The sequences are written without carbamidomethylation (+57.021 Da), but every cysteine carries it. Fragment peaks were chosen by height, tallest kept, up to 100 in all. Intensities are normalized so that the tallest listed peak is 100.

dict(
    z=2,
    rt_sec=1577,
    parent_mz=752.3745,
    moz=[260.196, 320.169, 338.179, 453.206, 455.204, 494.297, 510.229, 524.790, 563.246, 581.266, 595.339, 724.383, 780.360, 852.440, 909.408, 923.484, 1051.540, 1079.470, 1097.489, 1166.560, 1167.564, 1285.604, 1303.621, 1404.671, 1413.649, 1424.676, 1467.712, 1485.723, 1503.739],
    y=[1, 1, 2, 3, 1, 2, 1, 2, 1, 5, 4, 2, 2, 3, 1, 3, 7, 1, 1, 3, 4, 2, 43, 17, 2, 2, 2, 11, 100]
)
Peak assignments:
* 260.196 = y2 +LK
* 494.297 = y4 +SF
* 595.339 = y5 +T
* 724.383 = y6 +E
* 852.440 = y7 +Q
* 923.484 = y8 +A
* 1051.540 = y10 +GA
* 1166.560 = y11 +D
* 1303.621 = y12 +H
* 1404.671 = y13 +T
* 338.179 = b3 +VTH
* 453.206 = b4 +D
* 510.229 = b5 +G
* 581.266 = b6 +A
* 780.360 = b8 +AQ
* 909.408 = b9 +E
* 455.204 = b9^2
* 1097.489 = b11 +TS
* 1285.604 = y12-18
* 320.169 = b3-18
* 1079.470 = b11-18
* 1503.739 = precursor
* 1167.564 = y11 M+1
Suggested sequence: VTHDGAAQETSFLK
Confidence: 99%
Mods: none
Formula: C65H102N18O23
Mass error: -1.4 ppm
Bonds covered: 12 of 13
Residues whose order the peaks leave open: L13-K14

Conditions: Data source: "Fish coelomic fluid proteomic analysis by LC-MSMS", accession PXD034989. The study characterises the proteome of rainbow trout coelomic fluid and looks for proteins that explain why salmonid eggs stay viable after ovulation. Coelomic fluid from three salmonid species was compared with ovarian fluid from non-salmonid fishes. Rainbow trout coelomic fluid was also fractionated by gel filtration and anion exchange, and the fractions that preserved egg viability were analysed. The proteins underwent trypsin digestion. Instrument | timsTOF Pro.